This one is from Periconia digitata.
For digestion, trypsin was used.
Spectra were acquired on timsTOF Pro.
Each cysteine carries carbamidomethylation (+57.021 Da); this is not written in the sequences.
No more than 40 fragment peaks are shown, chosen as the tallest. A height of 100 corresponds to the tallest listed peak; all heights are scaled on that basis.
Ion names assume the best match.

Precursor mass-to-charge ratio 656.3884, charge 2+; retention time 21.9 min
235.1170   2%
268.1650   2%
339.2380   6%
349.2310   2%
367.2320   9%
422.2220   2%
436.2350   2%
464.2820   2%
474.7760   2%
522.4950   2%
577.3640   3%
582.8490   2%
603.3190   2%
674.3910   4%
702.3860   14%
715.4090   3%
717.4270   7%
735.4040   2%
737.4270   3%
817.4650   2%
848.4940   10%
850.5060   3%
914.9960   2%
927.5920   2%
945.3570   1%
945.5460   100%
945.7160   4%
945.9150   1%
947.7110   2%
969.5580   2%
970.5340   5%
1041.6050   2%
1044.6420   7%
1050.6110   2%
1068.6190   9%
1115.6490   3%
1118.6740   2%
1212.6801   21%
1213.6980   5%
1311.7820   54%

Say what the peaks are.
- 735.4040: y7
- 848.4940: y8 +L
- 945.5460: y9 +P
- 1115.6490: y11 +AV
- 1212.6801: y12 +P
- 268.1650: b3 +VPA
- 367.2320: b4 +V
- 464.2820: b5 +P
- 577.3640: b6 +L
- 969.5580: b10
- 1068.6190: b11 +V
- 717.4270: b8-H2O
- 1050.6110: b11-H2O
- 339.2380: a4
- 235.1170: internal PH
- 603.3190: internal PLASPH

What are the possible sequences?
VPAVPLASPHVPK, probability 99%

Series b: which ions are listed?
b3, b4, b5, b6, b10 and b11.

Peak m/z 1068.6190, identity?
m/z 1068.6190 is identified as b11, representing the first 11 residues (VPAVPLASPHV), charge 1+.

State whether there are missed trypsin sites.
None present.

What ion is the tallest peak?
m/z 945.5460 is assigned as y9, that is, the last 9 residues (PLASPHVPK), charge 1+.